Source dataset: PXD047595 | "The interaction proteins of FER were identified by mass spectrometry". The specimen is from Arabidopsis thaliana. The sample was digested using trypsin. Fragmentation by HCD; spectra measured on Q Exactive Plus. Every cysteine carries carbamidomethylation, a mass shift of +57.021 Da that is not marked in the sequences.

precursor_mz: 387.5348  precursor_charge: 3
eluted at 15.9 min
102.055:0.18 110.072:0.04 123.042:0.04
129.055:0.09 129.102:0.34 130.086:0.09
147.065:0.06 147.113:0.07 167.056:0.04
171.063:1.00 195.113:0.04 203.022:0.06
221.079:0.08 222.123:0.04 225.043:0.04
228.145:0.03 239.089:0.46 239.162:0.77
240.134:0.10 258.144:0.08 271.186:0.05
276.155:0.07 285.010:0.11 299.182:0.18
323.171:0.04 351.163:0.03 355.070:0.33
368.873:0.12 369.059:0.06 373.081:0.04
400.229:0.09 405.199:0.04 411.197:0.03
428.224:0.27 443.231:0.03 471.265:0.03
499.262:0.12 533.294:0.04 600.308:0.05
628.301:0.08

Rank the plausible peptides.
RAAEAEKEEK [almost certain]

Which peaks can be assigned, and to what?
129.102 -> y1-H2O, 428.224 -> b4, 102.055 -> imm E, 299.182 -> b3, 499.262 -> b5, 400.229 -> a4, 130.086 -> y1-NH3, 258.144 -> y2-H2O, 628.301 -> b6, 147.113 -> y1, 276.155 -> y2, 600.308 -> a6, 271.186 -> a3, 405.199 -> y3, 533.294 -> y4, 411.197 -> b4-NH3, 443.231 -> b8(2+), 228.145 -> b2, 471.265 -> a5

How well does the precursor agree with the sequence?
Error in ppm: -0.6 (calculated m/z 387.5350).

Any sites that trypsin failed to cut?
2, C-terminal to R1 and K7.